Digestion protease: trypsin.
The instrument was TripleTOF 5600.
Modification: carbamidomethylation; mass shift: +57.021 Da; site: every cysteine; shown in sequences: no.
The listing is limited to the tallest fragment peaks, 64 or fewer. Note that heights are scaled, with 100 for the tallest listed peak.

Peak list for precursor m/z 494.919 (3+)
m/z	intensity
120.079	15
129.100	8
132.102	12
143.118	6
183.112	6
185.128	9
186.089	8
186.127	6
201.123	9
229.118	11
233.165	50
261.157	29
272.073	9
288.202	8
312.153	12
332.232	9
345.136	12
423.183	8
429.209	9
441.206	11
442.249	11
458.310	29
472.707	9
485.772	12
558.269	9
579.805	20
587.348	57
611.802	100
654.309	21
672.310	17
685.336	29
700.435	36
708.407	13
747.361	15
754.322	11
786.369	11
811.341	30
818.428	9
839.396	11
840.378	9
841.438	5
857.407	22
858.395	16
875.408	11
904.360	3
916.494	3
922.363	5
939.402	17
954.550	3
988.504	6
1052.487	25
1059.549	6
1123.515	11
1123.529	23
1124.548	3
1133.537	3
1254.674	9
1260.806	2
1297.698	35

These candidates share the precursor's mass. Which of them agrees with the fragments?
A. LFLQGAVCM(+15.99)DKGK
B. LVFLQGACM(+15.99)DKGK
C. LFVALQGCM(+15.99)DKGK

Answer: C

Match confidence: 99%
Assignments: imm(F) (120.079), a2 (233.165), b2 (261.157), y3 (332.232), y11-CH4SO²⁺ (579.805), y11²⁺ (611.802), y12²⁺ (685.336), y6 (754.322), y7 (811.341), y8-CH4SO (875.408), y8-NH3 (922.363), y8 (939.402), y9 (1052.487), y10 (1123.529)